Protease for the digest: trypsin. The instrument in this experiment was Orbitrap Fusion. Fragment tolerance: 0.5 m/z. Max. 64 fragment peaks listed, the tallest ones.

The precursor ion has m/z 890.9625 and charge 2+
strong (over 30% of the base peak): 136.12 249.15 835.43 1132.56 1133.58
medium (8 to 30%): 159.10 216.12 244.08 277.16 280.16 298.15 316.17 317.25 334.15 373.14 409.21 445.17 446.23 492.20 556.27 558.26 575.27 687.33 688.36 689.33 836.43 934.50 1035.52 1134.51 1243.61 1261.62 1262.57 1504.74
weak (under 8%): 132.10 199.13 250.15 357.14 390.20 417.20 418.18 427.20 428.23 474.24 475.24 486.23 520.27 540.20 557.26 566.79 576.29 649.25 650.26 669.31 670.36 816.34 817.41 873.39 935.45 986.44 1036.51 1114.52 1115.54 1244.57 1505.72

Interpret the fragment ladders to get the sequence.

The neutral mass is 1779.910 Da for the 2+ precursor at m/z 890.9625.

For the y series, read from the C-terminus and start from water plus a proton (19.018):
y(n) 317.25: +298.23 = unidentified residues
y(n) 446.23: +128.98 = E
y(n) 575.27: +129.04 = E
y(n) 688.36: +113.09 = L/I
y(n) 835.43: +147.07 = F
y(n) 934.50: +99.07 = V
y(n) 1035.52: +101.02 = T
y(n) 1132.56: +97.04 = P
y(n) 1261.62: +129.06 = E
y(n) 1504.74: +243.12 = a gap (could be D + K/Q, or E + N, or G + W, or R + S, in either order)
MH+ minus the last y ion: 276.18 = a gap (could be E + F, or E + M(+15.99), or L/I + Y, in either order)

b fragments, read from the N-terminus, starting with one proton (1.007):
b2 277.16: +276.15 = a gap (could be E + F, or E + M(+15.99), or L/I + Y, in either order)
b3 334.15: +56.99 = G
b4 520.27: +186.12 = W
b5 649.25: +128.98 = E

From these steps alone: (276.15 Da)GWEPTVFLEE(298.23 Da). Any L could be I.

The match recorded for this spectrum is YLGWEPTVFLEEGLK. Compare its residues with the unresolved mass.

276.15 = YL (calculated 276.147)
298.23 = GLK (calculated 298.200)
The whole peptide comes to 1779.908 Da, against 1779.910 measured.

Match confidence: very high, 99%
Annotation: 317.25 -> y3 +GLK | 446.23 -> y4 +E | 575.27 -> y5 +E | 688.36 -> y6 +L | 835.43 -> y7 +F | 934.50 -> y8 +V | 1035.52 -> y9 +T | 1132.56 -> y10 +P | 566.79 -> y10(2+) | 1261.62 -> y11 +E | 1504.74 -> y13 +GW | 277.16 -> b2 +YL | 334.15 -> b3 +G | 520.27 -> b4 +W | 649.25 -> b5 +E | 428.23 -> y4-H2O | 558.26 -> y5-NH3 | 409.21 -> y7-H2O(2+) | 1114.52 -> y10-H2O | 1243.61 -> y11-H2O | 316.17 -> b3-H2O | 249.15 -> a2 | 492.20 -> a4 | 159.10 -> Imm-W | 576.29 -> y5 isotope | 689.33 -> y6 isotope | 836.43 -> y7 isotope | 935.45 -> y8 isotope | 1036.51 -> y9 isotope | 1133.58 -> y10 isotope | 1262.57 -> y11 isotope | 1505.72 -> y13 isotope